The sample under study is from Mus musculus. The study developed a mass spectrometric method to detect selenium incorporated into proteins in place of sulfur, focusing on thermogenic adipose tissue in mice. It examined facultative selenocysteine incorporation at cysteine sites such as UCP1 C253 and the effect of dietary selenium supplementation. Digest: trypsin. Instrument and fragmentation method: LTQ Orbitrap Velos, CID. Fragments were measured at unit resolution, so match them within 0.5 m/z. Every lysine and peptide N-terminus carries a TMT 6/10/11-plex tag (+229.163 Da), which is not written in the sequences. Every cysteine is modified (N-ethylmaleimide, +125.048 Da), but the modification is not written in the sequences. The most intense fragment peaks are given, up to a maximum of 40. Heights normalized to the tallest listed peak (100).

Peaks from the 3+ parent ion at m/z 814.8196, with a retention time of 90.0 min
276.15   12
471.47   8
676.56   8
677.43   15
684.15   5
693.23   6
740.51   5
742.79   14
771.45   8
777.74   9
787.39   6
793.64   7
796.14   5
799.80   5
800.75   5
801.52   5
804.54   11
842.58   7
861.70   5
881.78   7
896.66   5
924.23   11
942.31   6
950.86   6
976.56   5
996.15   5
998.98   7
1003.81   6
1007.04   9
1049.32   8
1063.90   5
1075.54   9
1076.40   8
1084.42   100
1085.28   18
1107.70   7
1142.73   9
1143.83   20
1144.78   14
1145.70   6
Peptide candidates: {"SILNANVAELLVVEKDTR": "90%"}
Modifications: only the fixed ones
Formula: C102[13C]8H190N26[15N]2O33
Theoretical neutral mass: 2441.4259 Da
Mass error: +4.5 ppm
Bonds covered: 7 of 17
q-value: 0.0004
From protein: Dimethyladenosine transferase 1, mitochondrial (Tfb1m, Q8JZM0)
Location: 72-89
Peaks accounted for:
276.15   12 "y2"
471.47   8 "none"
676.56   8 "none"
677.43   15 "none"
684.15   5 "none"
693.23   6 "none"
740.51   5 "none"
742.79   14 "y11-H2O 2+ or y11-NH3 2+"
771.45   8 "none"
777.74   9 "none"
787.39   6 "none"
793.64   7 "none"
796.14   5 "none"
799.80   5 "none"
800.75   5 "none"
801.52   5 "none"
804.54   11 "none"
842.58   7 "b6"
861.70   5 "none"
881.78   7 "none"
896.66   5 "none"
924.23   11 "none"
942.31   6 "none"
950.86   6 "y15 2+"
976.56   5 "y6"
996.15   5 "none"
998.98   7 "none"
1003.81   6 "none"
1007.04   9 "y16 2+"
1049.32   8 "none"
1063.90   5 "y17 2+"
1075.54   9 "y7"
1076.40   8 "none"
1084.42   100 "b16 2+"
1085.28   18 "none"
1107.70   7 "none"
1142.73   9 "none"
1143.83   20 "none"
1144.78   14 "none"
1145.70   6 "none"